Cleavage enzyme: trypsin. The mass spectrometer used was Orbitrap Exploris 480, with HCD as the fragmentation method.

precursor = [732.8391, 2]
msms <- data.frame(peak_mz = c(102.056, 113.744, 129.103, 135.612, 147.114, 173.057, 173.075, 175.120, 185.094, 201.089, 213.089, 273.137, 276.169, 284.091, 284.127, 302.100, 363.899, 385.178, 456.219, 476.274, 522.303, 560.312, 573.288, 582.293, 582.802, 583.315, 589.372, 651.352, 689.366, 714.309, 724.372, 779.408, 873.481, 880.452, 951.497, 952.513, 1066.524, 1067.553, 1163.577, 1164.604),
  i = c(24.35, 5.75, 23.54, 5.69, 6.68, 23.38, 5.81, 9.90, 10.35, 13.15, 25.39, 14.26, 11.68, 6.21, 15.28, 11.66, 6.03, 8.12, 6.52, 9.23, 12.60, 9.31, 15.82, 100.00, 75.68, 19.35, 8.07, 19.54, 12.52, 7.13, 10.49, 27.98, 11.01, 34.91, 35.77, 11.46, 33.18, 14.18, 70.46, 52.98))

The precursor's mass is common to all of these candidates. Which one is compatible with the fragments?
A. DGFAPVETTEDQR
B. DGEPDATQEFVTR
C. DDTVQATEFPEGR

The peptide is DGEPDATQEFVTR (B).

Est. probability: 99%
Peak identities:
175.12  y1
276.17  y2
522.30  y4
651.35  y5
779.41  y6
880.45  y7
951.50  y8
1066.52  y9
1163.58  y10
582.29  y10 2+
173.06  b2
302.10  b3
573.29  y10-H2O 2+
284.09  b3-H2O
185.09  int. PD-CO
213.09  int. PD
284.13  int. GEP
102.06  immonium E